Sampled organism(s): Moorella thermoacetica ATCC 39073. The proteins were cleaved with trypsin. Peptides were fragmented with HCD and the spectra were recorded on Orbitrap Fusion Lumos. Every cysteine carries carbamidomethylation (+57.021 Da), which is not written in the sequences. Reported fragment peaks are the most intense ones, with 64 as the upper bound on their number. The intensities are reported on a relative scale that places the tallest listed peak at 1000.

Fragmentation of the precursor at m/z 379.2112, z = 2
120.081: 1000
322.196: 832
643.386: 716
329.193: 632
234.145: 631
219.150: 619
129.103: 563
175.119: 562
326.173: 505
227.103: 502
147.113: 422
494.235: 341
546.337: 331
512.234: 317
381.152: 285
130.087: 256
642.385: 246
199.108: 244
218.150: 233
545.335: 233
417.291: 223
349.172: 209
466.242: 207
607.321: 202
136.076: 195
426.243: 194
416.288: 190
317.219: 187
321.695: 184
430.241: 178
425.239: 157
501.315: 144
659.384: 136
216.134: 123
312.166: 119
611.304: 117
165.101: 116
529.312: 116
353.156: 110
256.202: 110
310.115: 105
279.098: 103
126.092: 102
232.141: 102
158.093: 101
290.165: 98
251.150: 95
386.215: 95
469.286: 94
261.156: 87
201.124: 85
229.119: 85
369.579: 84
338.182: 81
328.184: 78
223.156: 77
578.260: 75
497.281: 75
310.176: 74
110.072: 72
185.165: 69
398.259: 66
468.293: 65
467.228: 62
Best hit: VEVPASR
Conf.: toss-up, 60%
Explained peaks: {"y1-17": 158.093, "y1": 175.119, "a2": 201.124, "b2": 229.119, "b3-18": 310.176, "b3": 328.184, "b4": 425.239, "y4": 430.241, "y5": 529.312}
Further peaks fit a co-eluting peptide: AGDHIIVTPGR (3+), giving y2 232.141, y3 329.193, b4 381.152, b5 494.235, b6 607.321